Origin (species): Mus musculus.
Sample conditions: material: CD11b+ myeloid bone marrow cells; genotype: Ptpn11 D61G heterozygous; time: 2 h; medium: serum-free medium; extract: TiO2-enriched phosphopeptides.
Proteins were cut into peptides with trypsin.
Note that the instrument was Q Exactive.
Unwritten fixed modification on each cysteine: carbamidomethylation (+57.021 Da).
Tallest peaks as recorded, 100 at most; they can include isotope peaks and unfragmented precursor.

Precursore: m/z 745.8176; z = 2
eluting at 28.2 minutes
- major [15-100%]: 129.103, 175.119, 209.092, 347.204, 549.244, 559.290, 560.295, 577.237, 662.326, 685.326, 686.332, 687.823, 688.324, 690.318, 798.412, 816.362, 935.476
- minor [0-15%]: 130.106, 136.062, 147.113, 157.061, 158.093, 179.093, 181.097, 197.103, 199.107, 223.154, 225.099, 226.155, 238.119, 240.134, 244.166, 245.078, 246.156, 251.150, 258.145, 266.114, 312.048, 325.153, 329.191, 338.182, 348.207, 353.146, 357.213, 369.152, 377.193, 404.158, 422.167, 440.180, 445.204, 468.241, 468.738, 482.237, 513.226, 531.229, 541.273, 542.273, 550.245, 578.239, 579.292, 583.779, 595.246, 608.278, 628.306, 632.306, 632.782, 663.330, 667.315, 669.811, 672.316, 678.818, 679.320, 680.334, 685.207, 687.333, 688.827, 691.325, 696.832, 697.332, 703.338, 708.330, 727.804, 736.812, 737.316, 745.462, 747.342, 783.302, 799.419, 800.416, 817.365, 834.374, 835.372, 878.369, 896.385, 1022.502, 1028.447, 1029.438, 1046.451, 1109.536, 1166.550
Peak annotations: {"158.093": "y1-17", "175.119": "y1", "197.103": "int. SH-28", "199.107": "a2", "209.092": "b2-18", "223.154": "int. HL-28", "225.099": "int. SH", "246.156": "y2", "251.150": "int. HL", "266.114": "b3-18", "329.191": "y3-18", "338.182": "int. SHL", "347.204": "y3", "348.207": "y3 13C", "353.146": "b4-18", "369.152": "int. GSSH", "440.180": "b5-18", "445.204": "y4-17", "468.241": "y9-98^2", "468.738": "y9-98^2 13C", "541.273": "y5-18", "542.273": "y5-18 13C", "559.290": "y5", "560.295": "y5 13C", "577.237": "b6-18", "578.239": "b6-18 13C", "579.292": "int. PGSSHL", "583.779": "y12-98^2", "595.246": "b6", "628.306": "y6-98", "632.306": "y13-98^2", "680.334": "a7", "685.326": "y7-98", "686.332": "y7-98 13C", "687.333": "y7-98 13C2", "690.318": "b7-18", "691.325": "b7-18 13C", "696.832": "prec-98^2", "697.332": "prec-98^2 13C", "708.330": "b7", "736.812": "prec-18^2", "737.316": "prec-18^2 13C", "783.302": "y7", "798.412": "y8-98", "799.419": "y8-98 13C", "800.416": "y8-98 13C2", "834.374": "b9-98", "835.372": "b9-98 13C", "878.369": "y8-18", "896.385": "y8", "935.476": "y9-98", "1022.502": "y10-98", "1046.451": "b11-98", "1109.536": "y11-98", "1166.550": "y12-98"}
Candidates, best first: {"EPGSSHLGS[Phospho]PDTAR": "99%"}
Modifications: phosphorylation on S9 | Formula: C57H92N19O26P | Precursor error: +0.5 ppm | Observed mass: 1489.621 Da | Order not shown by the fragments: E1-H6, G8-S9, P10-D11